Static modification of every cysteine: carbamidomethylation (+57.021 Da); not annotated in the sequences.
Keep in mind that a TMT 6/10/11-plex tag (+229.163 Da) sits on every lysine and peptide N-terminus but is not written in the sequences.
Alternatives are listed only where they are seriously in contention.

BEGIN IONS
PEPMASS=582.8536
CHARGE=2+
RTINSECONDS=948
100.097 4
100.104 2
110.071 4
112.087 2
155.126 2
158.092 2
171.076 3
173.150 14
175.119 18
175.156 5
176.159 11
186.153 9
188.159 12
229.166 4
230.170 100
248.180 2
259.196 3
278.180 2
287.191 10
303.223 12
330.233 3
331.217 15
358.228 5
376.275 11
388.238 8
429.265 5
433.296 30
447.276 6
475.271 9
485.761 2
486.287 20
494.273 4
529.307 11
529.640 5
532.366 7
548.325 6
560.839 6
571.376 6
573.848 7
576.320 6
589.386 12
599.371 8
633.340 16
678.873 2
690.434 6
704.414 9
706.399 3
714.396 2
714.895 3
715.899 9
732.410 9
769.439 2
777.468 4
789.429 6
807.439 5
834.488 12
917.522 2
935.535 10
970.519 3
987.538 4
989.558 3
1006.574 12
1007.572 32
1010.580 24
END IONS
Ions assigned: 376.28 [y1] | 433.30 [y2] | 532.37 [y3] | 589.39 [y4] | 690.43 [y5] | 777.47 [y6] | 834.49 [y7] | 331.22 [b1] | 388.24 [b2] | 475.27 [b3] | 576.32 [b4] | 633.34 [b5] | 732.41 [b6] | 789.43 [b7] | 571.38 [y4-H2O] | 714.40 [b6-H2O] | 303.22 [a1] | 447.28 [a3] | 548.33 [a4] | 704.41 [a6] | 573.85 [parent-H2O^2] | 230.17 [tag ion]
Putative peptide: TGSTGVGK 0.99
Modifications: only the fixed ones; Matched intensity: 51%; Protein match: Aldehyde dehydrogenase, dimeric NADP-preferring (ALDH3A1, P30838); Location: 187-194; Species: Homo sapiens; Cleavage: one end was not made by the enzyme; Residues whose order the peaks leave open: none

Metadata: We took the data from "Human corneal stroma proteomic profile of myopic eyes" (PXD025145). The material is from Homo sapiens. The digest was prepared with trypsin. Precursors were fragmented using HCD; instrument: Q Exactive.